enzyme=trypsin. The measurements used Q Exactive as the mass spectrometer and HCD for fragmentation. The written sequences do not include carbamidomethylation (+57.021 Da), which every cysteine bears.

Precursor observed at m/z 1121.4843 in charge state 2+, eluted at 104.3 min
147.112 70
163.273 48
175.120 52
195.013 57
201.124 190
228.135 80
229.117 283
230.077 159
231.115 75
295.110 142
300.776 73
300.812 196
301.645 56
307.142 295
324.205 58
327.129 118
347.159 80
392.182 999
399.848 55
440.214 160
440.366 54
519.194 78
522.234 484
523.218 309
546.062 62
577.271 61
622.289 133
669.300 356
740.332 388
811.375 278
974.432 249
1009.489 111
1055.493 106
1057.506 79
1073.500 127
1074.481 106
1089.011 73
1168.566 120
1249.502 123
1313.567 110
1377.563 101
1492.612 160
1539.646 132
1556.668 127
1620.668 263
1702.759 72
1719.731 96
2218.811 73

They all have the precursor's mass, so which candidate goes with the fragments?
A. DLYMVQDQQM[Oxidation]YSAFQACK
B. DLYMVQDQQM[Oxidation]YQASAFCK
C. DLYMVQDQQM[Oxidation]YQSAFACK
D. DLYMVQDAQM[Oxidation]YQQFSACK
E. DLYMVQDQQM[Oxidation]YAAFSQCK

E, that is, DLYMVQDQQM[Oxidation]YAAFSQCK. Matched b and y ions stand at 11 for A, 11 for B, 11 for C, 10 for D and 14 for E.

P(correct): 99%
Marked peaks: [(147.112, "y1"), (201.124, "a2"), (228.135, "internal-VQ"), (229.117, "b2"), (231.115, "internal-MV"), (295.110, "internal-YM"), (307.142, "y2"), (392.182, "b3"), (522.234, "y4"), (523.218, "b4"), (622.289, "b5"), (669.300, "y5"), (740.332, "y6"), (811.375, "y7"), (974.432, "y8"), (1492.612, "y12"), (1556.668, "y13-CH4SO"), (1620.668, "y13"), (1719.731, "y14")]